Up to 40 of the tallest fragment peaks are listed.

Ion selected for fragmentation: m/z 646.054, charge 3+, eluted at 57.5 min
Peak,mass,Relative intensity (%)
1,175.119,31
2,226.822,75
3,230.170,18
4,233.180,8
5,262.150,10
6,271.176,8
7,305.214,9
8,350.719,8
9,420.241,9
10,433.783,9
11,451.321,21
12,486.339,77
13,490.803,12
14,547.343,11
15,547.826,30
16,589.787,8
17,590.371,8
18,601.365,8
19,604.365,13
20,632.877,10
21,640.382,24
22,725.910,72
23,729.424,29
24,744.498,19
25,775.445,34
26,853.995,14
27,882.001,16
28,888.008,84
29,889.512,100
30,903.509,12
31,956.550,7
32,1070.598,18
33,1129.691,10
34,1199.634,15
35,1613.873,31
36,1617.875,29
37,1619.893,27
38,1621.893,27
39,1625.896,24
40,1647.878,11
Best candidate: (tmtpro)-K(tmtpro)ENNLGADVVLR [0.99]
Chemical formula: C72[13C]14H148N20[15N]4O25; Bond coverage: 10 of 11; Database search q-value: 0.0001; Order not fixed by the main ion series: V10-L11
Peak labels:
175.119 → y(1)
271.176 → y(2)-NH3
305.214 → tag ion
433.783 → b(2)²⁺
486.339 → y(4)
490.803 → b(3)²⁺
547.826 → b(4)²⁺
601.365 → y(5)
604.365 → b(5)²⁺
632.877 → b(6)²⁺
640.382 → p-NH3³⁺
725.910 → b(8)²⁺
729.424 → y(7)
775.445 → b(9)²⁺
956.550 → y(9)
1070.598 → y(10)
1199.634 → y(11)

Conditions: Cleaved with trypsin. Instrument used: Orbitrap Fusion Lumos.